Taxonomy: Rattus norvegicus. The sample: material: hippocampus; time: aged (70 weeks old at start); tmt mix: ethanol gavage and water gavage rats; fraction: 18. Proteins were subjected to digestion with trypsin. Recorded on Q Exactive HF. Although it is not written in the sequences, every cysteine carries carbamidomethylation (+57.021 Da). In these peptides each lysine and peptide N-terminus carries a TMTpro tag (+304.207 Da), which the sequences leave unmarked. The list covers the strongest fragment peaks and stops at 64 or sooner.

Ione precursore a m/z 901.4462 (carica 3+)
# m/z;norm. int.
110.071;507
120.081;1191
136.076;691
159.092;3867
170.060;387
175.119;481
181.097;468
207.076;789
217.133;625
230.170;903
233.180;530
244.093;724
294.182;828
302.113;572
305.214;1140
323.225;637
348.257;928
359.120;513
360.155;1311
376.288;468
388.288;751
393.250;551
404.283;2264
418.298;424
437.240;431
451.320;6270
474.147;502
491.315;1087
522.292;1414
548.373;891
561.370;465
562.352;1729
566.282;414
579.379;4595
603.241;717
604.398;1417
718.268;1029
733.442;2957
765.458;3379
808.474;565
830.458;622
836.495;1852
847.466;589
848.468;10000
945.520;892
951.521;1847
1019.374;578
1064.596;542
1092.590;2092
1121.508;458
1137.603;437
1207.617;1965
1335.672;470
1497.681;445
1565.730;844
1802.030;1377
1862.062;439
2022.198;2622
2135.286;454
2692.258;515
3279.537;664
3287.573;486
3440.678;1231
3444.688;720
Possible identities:
- VSIEDPFDQDDWDAWQK, probability 99%
Elemental formula: C110[13C]14H178N24[15N]4O39 | Matched intensity: 71% | Neutral mass: 2701.317 Da
Ions assigned: {"imm(F)": 120.081, "imm(W)": 159.092, "internal DQ": 244.093, "internal DW": 302.113, "intact tag": 305.214, "internal DQD": 359.120, "internal DPF": 360.155, "a_1": 376.288, "b_1": 404.283, "y_1": 451.320, "internal DQDD": 474.147, "b_2": 491.315, "y_2-18": 561.370, "y_2-17": 562.352, "y_2": 579.379, "internal PFDQD": 603.241, "b_3": 604.398, "internal PFDQDD": 718.268, "b_4": 733.442, "y_3": 765.458, "b_5-18": 830.458, "y_4": 836.495, "b_5": 848.468, "b_6": 945.520, "y_5": 951.521, "a_7": 1064.596, "b_7": 1092.590, "y_6": 1137.603, "b_8": 1207.617, "b_9": 1335.672, "b_11": 1565.730}